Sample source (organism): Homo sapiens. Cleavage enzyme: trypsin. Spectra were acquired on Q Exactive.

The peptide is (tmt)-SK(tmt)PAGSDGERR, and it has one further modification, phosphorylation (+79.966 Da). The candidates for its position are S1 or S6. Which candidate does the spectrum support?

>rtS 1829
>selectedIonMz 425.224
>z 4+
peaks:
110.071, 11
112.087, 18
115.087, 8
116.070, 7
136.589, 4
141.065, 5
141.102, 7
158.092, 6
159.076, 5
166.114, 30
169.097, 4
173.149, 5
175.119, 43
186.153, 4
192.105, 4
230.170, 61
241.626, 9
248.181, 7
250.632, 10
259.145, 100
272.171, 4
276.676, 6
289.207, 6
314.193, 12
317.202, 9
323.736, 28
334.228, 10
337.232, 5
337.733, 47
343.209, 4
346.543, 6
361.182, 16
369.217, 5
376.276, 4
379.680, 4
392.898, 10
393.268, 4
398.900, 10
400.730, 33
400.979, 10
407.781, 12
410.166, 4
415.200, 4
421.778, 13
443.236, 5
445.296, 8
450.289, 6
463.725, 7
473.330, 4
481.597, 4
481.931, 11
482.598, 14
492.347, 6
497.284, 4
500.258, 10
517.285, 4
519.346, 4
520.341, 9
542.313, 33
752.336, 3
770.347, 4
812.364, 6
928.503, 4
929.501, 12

Localization to S6 is in line with b1 at 317.202, b2^2 at 337.733 and b4^2 at 421.778; localization to S1 is not. The site is S6, and the peptide is written (tmt)-SK(tmt)PAGS(ph)DGERR.

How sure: confident, 99%
Explained peaks:
y4^2 259.145
whole tag 230.170
b2^2 337.733
y1 175.119
prec-H3PO4^4 400.730
b7-H3PO4^2 542.313
y2^2 166.114
R-NH3 immonium 112.087
b4^2 421.778
y2-NH3 314.193
prec-H3PO4^4+i 400.979
y4-NH3 500.258
y4-NH3^2 250.632
b1 317.202
y9-H3PO4^2 463.725
internal PA-CO 141.102
b5^2 450.289
y1-NH3 158.092
a1 289.207
y3-NH3 443.236
internal PA 169.097
y4 517.285
y8-H3PO4^2 415.200
y7-H3PO4^2 379.680